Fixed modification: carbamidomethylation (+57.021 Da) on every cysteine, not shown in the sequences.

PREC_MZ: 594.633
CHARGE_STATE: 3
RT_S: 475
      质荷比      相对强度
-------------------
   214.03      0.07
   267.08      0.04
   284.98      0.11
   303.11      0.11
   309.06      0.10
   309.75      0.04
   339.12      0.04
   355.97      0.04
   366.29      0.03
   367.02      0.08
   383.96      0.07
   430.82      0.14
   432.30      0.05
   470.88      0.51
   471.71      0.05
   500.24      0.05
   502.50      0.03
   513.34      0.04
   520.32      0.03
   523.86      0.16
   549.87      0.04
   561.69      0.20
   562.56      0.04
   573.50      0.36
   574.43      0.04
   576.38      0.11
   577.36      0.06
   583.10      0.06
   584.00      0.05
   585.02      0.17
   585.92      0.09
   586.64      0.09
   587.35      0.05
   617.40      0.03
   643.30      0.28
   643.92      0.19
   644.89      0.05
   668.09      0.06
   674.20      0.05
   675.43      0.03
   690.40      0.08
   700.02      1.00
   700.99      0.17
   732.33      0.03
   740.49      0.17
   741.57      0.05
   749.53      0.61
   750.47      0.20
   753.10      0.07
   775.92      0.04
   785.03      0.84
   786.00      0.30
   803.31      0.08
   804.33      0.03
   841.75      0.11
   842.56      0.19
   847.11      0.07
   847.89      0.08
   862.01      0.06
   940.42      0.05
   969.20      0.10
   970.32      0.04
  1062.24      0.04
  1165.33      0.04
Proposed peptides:
  VNAVIYM(ox)DKDGKEQR (99%)
PTMs: oxidation on M7
Formula: C75H124N22O26S
Theoretical neutral mass: 1780.8778 Da
Explained intensity: 50%
Bonds covered: 9 of 14
Observed mass: 1780.877 Da
Order taken from the database: I5-D8, G11-K12, Q14-R15
Annotation:
- 303.11: y2
- 432.30: y3
- 617.40: y5
- 309.06: y5^2+
- 732.33: y6
- 430.82: y7^2+
- 700.02: y11^2+
- 749.53: y12^2+
- 785.03: y13^2+
- 523.86: y13^3+
- 841.75: y14^2+
- 214.03: b2
- 267.08: b3-18
- 366.29: b4-18
- 284.98: b3 or y2-18
- 561.69: y9^2+ or y14^3+
- 643.30: y10^2+ or b6-17
- 740.49: b13^2+ or y12-18^2+

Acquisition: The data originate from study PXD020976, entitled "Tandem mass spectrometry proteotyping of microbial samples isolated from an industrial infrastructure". Proteolysis was carried out with trypsin. MS/MS acquired on LTQ Orbitrap. Low-resolution MS/MS; allow 0.5 m/z on fragment masses.